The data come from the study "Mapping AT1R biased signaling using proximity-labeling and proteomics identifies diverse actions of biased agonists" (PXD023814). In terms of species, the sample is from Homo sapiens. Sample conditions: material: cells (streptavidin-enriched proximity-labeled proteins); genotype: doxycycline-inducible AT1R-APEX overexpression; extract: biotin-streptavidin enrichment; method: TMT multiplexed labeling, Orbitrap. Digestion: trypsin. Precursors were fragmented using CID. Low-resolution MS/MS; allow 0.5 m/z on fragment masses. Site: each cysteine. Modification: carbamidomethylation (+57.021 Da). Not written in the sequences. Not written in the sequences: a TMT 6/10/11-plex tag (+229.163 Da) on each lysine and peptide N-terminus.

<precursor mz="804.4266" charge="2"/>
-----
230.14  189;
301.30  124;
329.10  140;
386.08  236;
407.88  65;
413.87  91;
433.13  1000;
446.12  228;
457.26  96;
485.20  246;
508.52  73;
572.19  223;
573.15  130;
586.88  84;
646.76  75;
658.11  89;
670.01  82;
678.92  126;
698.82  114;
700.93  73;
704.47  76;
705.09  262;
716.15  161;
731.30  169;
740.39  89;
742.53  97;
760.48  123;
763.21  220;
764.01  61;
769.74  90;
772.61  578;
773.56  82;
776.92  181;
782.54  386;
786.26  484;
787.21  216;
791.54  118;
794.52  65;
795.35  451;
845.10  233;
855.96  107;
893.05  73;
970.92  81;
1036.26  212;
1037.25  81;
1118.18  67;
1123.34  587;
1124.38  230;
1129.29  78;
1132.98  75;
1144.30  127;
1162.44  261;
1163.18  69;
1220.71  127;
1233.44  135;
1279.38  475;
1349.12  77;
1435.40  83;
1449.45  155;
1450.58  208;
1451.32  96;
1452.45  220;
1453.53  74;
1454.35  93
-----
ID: VGVSGSETSEALSR
Estimated probability: 0.99
Modifications: only the fixed ones
Calculated monoisotopic mass: 1606.8365 Da
Error: +1.3 ppm
Cleavages seen: 8 of 13
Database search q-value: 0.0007
Taxon: Homo sapiens
Precursor neutral mass: 1606.839 Da
Order not fixed by the main ion series: G5-S6, T8-E10, L12-R14
Explained peaks:
m/z 329.10: b1
m/z 386.08: b2
m/z 446.12: y4
m/z 457.26: a3
m/z 485.20: b3
m/z 572.19: b4
m/z 716.15: b6
m/z 763.21: y7
m/z 795.35: precursor-H2O++
m/z 1036.26: y10
m/z 1037.25: y10 M+1
m/z 1123.34: y11
m/z 1124.38: y11 M+1
m/z 1162.44: b10
m/z 1233.44: b11
m/z 1279.38: y13